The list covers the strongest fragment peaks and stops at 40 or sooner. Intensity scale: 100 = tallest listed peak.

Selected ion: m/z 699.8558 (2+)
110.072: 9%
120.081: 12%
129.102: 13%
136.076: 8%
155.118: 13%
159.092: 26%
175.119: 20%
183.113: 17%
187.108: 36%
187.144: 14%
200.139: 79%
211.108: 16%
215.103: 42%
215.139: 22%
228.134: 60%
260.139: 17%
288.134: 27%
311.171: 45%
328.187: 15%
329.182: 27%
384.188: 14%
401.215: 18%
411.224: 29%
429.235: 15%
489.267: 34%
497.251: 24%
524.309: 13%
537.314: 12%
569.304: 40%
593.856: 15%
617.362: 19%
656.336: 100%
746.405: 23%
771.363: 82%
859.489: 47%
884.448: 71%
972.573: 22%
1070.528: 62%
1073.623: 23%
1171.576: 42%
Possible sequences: {"NLTWIDSPAPER": "secure, 99%"}
Modified residues: none | Mass error: +2.2 ppm | Explained intensity: 66% | Source protein: Retrotransposon-like protein 1 (RTL1, A6NKG5) | Neutral mass: 1397.697 Da
Identified fragments: 656.336 (y6) | 771.363 (y7) | 200.139 (a2) | 884.448 (y8) | 1070.528 (y9) | 228.134 (b2) | 311.171 (b3-H2O) | 1171.576 (y10) | 569.304 (y5) | 288.134 (internal-TW) | 329.182 (b3) | 159.092 (Imm-W) | 497.251 (b4-H2O) | 215.139 (internal-LT) | 175.119 (y1) | 401.215 (y3) | 260.139 (internal-TW-CO) | 211.108 (b2-NH3) | 384.188 (y3-NH3) | 187.144 (internal-LT-CO)

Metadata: Sampled organism(s): Homo sapiens. Sample conditions: strain: SH-SY5Y; material: cells; genotype: tetracycline-inducible TrkA expression, induced; treatment: NGF, unstimulated control (SILAC mix); method: Q Exactive, triple SILAC labelling; extract: whole proteome, fractionated; silac time points: 0, 24, 48 h; fraction: F2. Enzymatic digestion was performed using trypsin. Note that fragmentation was by HCD.